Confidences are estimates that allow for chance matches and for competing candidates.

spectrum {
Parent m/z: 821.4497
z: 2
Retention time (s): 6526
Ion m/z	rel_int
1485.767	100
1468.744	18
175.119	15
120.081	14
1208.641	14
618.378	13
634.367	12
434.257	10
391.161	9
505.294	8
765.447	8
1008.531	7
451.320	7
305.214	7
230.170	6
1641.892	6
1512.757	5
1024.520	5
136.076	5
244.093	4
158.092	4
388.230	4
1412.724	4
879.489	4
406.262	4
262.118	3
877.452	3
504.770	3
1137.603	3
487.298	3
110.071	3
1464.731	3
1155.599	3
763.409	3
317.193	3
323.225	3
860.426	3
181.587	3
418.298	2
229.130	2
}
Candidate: (+304.21)-EALFNEFVAAAR (confidence 99%)
PTMs: a TMTpro tag on the N-terminus; Elemental formula: C69[13C]7H117N17[15N]2O21; Theoretical neutral mass: 1640.8847 Da; Bonds covered: 10 of 11; From protein: Transcription elongation regulator 1 (Tcerg1, Q8CGF7); Location: 772-783; Taxon: Mus musculus; Neutral mass: 1640.885 Da; Order not fixed by the main ion series: none
Explained peaks: 120.081 -> immonium F | 158.092 -> y1-NH3 | 175.119 -> y1 | 229.130 -> y2-NH3 | 244.093 -> internal NE | 262.118 -> internal FN | 305.214 -> cleaved tag | 317.193 -> y3 | 388.230 -> y4 | 391.161 -> internal FNE | 406.262 -> a1 | 434.257 -> b1 | 487.298 -> y5 | 505.294 -> b2 | 618.378 -> b3 | 634.367 -> y6 | 763.409 -> y7 | 765.447 -> b4 | 860.426 -> y8-NH3 | 877.452 -> y8 | 879.489 -> b5 | 1008.531 -> b6 | 1024.520 -> y9 | 1137.603 -> y10 | 1155.599 -> b7 | 1208.641 -> y11 | 1641.892 -> p

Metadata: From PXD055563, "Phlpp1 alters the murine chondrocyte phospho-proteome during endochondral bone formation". organism=Mus musculus. Sample details: material: chondrocytes; extract: total protein (unenriched); fraction: 08. Digestion protease: trypsin. Instrument used: Orbitrap Fusion Lumos.